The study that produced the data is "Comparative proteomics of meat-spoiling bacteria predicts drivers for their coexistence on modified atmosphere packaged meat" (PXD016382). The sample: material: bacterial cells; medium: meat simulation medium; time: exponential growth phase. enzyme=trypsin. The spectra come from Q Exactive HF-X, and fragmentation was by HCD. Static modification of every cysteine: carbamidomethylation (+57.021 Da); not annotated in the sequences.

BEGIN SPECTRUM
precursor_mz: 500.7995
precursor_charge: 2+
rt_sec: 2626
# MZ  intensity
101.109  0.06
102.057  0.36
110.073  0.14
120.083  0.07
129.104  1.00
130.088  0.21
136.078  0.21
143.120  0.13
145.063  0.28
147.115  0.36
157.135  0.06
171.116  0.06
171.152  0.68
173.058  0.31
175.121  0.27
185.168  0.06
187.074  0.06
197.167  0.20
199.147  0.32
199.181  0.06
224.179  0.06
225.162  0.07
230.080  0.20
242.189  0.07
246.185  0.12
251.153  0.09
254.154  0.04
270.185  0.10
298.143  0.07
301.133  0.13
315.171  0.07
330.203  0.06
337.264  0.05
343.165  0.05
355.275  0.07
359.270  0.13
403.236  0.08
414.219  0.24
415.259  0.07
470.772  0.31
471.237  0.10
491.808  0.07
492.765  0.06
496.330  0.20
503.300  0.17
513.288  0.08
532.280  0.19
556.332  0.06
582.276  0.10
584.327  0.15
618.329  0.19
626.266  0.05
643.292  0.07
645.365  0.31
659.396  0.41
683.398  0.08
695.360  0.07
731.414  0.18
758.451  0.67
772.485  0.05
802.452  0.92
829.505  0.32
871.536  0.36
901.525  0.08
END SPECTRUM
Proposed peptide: VVALDNLTR (99%)
Theoretical neutral mass: 999.5713 Da
Precursor mass error: +13.1 ppm
Observed mass: 999.584 Da
Peak labels: 175.121 (y1+), 503.300 (y4+), 618.329 (y5+), 731.414 (y6+), 802.452 (y7+), 901.525 (y8+), 199.147 (b2+), 270.185 (b3+), 171.152 (a2+), 242.189 (a3+), 343.165 (int. LDN)
Apparently also in the isolation window: KLLIEIDR (2+, m/z 500.32): 355.275 (b3+), 403.236 (y3+), 532.280 (y4+), 645.365 (y5+), 758.451 (y6+), 871.536 (y7+)